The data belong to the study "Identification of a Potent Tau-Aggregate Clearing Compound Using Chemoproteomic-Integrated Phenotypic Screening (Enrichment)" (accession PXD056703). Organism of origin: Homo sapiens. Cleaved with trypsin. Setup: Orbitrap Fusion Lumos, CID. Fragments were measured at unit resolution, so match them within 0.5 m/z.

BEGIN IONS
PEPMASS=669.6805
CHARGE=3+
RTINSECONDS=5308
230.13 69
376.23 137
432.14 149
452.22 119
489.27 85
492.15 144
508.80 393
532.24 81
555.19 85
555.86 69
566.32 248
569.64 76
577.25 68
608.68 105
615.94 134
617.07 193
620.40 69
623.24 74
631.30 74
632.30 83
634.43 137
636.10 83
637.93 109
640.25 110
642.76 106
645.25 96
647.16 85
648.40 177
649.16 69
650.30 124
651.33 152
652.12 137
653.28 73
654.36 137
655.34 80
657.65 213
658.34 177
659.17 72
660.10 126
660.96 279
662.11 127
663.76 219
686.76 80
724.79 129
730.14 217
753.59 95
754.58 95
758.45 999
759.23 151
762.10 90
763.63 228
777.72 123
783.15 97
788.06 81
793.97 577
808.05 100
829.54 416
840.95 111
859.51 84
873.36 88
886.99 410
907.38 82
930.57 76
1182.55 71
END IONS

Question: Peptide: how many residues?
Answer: It has 16 residues.

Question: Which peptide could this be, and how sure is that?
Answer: M[+15.9949]SDAAGDIVDIREEIK[+229.1629] (prob. 99%)

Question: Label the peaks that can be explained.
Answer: 376.23 -> y1 | 452.22 -> y5(2+) | 489.27 -> y2 | 492.15 -> b5 | 508.80 -> y6(2+) | 566.32 -> y7(2+) | 615.94 -> y8(2+) | 631.30 -> b12(2+) | 730.14 -> y10(2+) | 758.45 -> y11(2+) | 793.97 -> y12(2+) | 829.54 -> y13(2+) | 886.99 -> y14(2+) | 930.57 -> y15(2+)

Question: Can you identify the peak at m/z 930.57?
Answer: Peak m/z 930.57 -> y15(2+): the last 15 residues (SDAAGDIVDIREEIK), charge 2+.

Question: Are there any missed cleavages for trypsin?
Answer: The count is 1, after R12.